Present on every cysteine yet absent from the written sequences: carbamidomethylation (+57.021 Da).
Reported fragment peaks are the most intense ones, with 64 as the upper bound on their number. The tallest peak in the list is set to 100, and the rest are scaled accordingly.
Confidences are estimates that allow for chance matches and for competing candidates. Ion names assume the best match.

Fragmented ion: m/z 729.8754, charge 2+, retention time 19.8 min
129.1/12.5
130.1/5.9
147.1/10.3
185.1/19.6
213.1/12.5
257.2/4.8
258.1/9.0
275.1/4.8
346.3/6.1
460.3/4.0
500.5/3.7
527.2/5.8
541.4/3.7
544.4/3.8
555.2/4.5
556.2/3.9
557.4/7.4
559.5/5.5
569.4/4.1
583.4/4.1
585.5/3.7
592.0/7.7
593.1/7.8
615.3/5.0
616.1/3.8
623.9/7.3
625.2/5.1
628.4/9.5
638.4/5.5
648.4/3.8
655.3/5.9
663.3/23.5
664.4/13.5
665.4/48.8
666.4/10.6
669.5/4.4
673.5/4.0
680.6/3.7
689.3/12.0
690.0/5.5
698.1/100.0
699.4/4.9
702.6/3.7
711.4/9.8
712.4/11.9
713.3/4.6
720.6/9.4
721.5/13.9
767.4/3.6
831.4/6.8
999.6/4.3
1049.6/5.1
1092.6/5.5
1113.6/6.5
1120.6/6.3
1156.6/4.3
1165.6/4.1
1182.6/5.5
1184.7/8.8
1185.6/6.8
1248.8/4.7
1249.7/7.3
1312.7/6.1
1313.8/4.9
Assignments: 185.1 [a2] | 129.1 [y1-H2O] | 213.1 [b2] | 147.1 [y1] | 628.4 [y6] | 720.6 [parent-H2O++] | 258.1 [y2-NH3] | 1184.7 [b11] | 623.9 [y11++] | 1185.6 [b11 isotope] | 831.4 [b7] | 1113.6 [b10] | 1312.7 [b12] | 346.3 [y3] | 559.5 [y10++] | 1313.8 [b12 isotope] | 257.2 [y2-H2O] | 275.1 [y2] | 1156.6 [a11] | 999.6 [b9] | 460.3 [y4] | 673.5 [y12++]
Best match: LVEM[Oxidation]GREPANAQK
Conf.: secure
Not ruled out: none close
PTMs: oxidation on M4 | Calculated mass: 1457.7297 Da | Error: +4.5 ppm | Explained intensity: 29% | Backbone bonds with an ion: 8 of 12 | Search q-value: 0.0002 | From protein: DUF2779 domain-containing protein (Tb11.02.4660, Q384Y7) | Order taken from the database: M4-E7, P8-A9

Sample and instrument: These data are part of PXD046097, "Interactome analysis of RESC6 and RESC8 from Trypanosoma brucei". Sample species: Trypanosoma brucei. Conditions of this sample: strain: procyclic form 29-13; material: mitochondrial extract; extract: streptavidin pulldown of biotinylated proteins; genotype: RESC6-TurboID, RESC14 RNAi. Enzyme: trypsin. For these measurements the instrument was Orbitrap Fusion Lumos and fragmentation was done by HCD. Fragment tolerance: 0.5 m/z.